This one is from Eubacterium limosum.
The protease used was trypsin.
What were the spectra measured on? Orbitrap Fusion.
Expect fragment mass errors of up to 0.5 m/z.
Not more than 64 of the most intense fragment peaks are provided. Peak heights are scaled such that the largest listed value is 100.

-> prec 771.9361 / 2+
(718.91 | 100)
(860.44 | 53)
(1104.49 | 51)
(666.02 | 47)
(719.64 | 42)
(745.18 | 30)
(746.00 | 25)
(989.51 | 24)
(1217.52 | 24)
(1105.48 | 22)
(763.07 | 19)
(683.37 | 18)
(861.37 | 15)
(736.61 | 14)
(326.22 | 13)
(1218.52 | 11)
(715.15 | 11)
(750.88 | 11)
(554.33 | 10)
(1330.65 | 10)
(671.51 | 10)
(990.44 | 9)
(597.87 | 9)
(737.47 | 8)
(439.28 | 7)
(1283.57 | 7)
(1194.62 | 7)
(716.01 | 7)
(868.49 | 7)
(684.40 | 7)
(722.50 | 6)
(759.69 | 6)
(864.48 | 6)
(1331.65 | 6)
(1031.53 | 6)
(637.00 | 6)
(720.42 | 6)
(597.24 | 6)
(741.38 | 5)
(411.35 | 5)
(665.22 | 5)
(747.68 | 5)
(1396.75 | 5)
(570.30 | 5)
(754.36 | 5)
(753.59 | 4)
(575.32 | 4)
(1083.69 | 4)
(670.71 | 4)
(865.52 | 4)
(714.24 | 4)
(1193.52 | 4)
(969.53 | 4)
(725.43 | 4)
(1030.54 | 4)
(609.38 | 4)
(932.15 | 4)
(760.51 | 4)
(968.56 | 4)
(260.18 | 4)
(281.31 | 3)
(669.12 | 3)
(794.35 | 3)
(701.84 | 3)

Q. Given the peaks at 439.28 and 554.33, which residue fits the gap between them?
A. Delta = 115.05; match: aspartate (D) (residue mass 115.03).

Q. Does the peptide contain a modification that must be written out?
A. None.

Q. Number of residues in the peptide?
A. Residues: 14.

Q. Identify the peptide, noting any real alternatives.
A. VLLLDEPTSSLDLK (prob. 99%)

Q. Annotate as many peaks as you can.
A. y2 260.18; b3 326.22; a4 411.35; b4 439.28; b5 554.33; y5 575.32; y11(2+) 609.38; y12(2+) 666.02; b6 683.37; b6 13C 684.40; y13(2+) 722.50; precursor-18(2+) 763.07; y8 860.44; y8 13C 861.37; b8-17 864.48; b8-17 13C 865.52; b9 968.56; y9 989.51; y9 13C 990.44; y10 1104.49; y10 13C 1105.48; y11 1217.52; y11 13C 1218.52; b12 1283.57; y12 1330.65; y12 13C 1331.65; b13 1396.75

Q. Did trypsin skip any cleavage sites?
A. No.

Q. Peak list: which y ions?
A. y2, y5, y8, y9, y10, y11, y12 and y13.

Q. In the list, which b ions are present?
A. b3, b4, b5, b6, b9, b12 and b13.